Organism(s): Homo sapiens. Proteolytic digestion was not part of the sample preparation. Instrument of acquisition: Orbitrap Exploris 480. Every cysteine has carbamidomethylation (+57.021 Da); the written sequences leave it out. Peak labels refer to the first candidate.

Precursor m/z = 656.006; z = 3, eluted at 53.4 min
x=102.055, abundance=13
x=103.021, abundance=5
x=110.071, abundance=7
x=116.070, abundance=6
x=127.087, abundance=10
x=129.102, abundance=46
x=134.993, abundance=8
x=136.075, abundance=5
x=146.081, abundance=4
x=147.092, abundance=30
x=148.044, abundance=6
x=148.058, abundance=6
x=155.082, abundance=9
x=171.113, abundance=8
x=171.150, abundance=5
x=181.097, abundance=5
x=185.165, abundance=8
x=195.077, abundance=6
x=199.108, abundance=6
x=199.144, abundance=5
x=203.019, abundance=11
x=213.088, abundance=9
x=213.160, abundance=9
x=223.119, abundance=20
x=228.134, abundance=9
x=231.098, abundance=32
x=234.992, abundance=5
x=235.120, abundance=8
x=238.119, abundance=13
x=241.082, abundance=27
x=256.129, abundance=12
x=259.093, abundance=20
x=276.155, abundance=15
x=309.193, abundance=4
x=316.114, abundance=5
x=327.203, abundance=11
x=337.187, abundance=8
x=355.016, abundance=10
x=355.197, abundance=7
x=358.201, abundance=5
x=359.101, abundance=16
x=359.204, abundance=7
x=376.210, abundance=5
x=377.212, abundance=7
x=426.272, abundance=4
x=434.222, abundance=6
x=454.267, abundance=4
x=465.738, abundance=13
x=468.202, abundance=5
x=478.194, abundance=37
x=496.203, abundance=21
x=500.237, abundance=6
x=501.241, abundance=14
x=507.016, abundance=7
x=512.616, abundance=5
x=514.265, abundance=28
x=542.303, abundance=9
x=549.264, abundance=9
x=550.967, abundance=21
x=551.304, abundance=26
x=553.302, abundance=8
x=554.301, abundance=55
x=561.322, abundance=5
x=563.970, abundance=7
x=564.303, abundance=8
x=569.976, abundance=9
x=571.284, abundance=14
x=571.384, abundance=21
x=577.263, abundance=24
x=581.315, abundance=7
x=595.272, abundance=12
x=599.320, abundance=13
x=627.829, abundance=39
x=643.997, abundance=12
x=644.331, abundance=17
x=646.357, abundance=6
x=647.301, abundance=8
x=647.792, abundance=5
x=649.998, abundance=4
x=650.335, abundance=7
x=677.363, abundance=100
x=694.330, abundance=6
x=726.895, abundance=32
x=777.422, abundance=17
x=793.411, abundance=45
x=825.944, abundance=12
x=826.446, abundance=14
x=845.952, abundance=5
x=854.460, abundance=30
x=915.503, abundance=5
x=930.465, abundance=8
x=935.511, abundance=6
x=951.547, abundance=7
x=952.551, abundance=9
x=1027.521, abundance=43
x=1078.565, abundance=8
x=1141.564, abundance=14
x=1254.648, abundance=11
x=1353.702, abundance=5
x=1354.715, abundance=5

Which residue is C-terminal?
Glutamate, E.

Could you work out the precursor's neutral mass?
From (m/z − 1.00728) × 3 we get 1964.996 Da.

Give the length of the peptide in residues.
Residues: 18.

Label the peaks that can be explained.
y(1) +E 148.058; y(2) +K 276.155; y(7) 793.411; y(8) +H 930.465; y(8)²⁺ 465.738; y(9) +P 1027.521; y(9)²⁺ 514.265; y(10) +N 1141.564; y(10)²⁺ 571.284; y(11) +L 1254.648; y(11)²⁺ 627.829; y(12) +V 1353.702; y(12)²⁺ 677.363; y(13)²⁺ +V 726.895; y(14)²⁺ +T 777.422; y(15)²⁺ +P 825.944; y(15)³⁺ 550.967; y(16)²⁺ +G 854.460; y(16)³⁺ 569.976; b(2) +EE 259.093; b(3) +G 316.114; y(16)-NH3²⁺ 845.952; b(2)-H2O 241.082; b(5)-H2O 496.203; b(6)-H2O 595.272; a(1) 102.055; a(2) 231.098; parent-H2O³⁺ 649.998; GP-CO internal 127.087; GP internal 155.082; LG internal 171.113; VV-CO internal 171.150; PT-H2O internal 181.097; VL-CO internal 185.165; PT internal 199.108; VV internal 199.144; VL internal 213.160; LN internal 228.134; PH internal 235.120; GPT-H2O internal 238.119; GPT internal 256.129; VLN internal 327.203; GPTV internal 355.197; VVLN internal 426.272; PSLGYK internal 646.357; Imm-H 110.071; Imm-Y 136.075; y(15)³⁺ isotope 551.304; parent-H2O³⁺ isotope 650.335; y(15)²⁺ isotope 826.446; y(12) isotope 1354.715

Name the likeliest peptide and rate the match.
EEGPTVVLNPHPSLGYKE (near certain, 99%)